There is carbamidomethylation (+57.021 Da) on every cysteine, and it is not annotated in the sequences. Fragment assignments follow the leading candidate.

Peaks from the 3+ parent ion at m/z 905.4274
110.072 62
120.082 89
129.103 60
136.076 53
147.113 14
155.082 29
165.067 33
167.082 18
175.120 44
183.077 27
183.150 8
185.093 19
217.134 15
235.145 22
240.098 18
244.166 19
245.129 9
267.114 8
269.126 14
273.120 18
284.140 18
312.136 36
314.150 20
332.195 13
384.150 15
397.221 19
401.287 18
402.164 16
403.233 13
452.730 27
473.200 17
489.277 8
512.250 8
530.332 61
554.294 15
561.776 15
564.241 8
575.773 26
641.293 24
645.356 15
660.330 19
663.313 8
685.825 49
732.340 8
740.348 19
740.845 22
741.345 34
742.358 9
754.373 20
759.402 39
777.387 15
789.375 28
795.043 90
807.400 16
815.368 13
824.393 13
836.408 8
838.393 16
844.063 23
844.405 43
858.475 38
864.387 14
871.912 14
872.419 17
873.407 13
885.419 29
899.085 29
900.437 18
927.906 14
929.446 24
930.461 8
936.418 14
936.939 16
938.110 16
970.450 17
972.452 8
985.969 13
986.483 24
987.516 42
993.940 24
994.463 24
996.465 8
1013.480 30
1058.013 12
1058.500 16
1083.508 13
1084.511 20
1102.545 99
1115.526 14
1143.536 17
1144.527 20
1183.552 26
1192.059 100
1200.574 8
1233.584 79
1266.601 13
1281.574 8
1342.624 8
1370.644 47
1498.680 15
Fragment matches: 175.120 y1 +R; 401.287 y3 +LI; 530.332 y4 +E; 645.356 y5 +D; 759.402 y6 +N; 858.475 y7 +V; 987.516 y8 +E; 1102.545 y9 +D; 1233.584 y10 +M; 1370.644 y11 +H; 685.825 y11++; 1498.680 y12 +Q; 815.368 y13++ +M; 871.912 y14++ +L; 993.940 y16++ +DE; 1058.013 y17++ +K; 1143.536 y19++ +GN; 1192.059 y20++ +P; 795.043 y20+++; 844.063 y21+++ +F; 185.093 b2 +PS; 972.452 b9; 741.345 b13++; 864.387 b15++ +MD; 1084.511 y9-H2O; 740.845 y12-H2O++; 927.906 y15-NH3++; 1183.552 y20-NH3++; 167.082 b2-H2O; 314.150 b3-H2O; 732.340 b13-H2O++; 155.082 internal PG; 217.134 internal FP-CO; 245.129 internal FP; 269.126 internal PGN; 397.221 internal PGNK; 512.250 internal PGNKD; 641.293 internal PGNKDE; 110.072 immonium H; 120.082 immonium F; 872.419 y14++ M+1
Ranking:
1) PSFPGNKDELMQHMDEVNDELIR 99%
Matched intensity: 55%; Bond coverage: 18 of 22; From protein: Epidermal growth factor receptor kinase substrate 8-like protein 2 (EPS8L2, Q9H6S3); Organism: Homo sapiens; Measured neutral mass: 2713.260 Da

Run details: The material is from Homo sapiens. How were the ions fragmented? By HCD.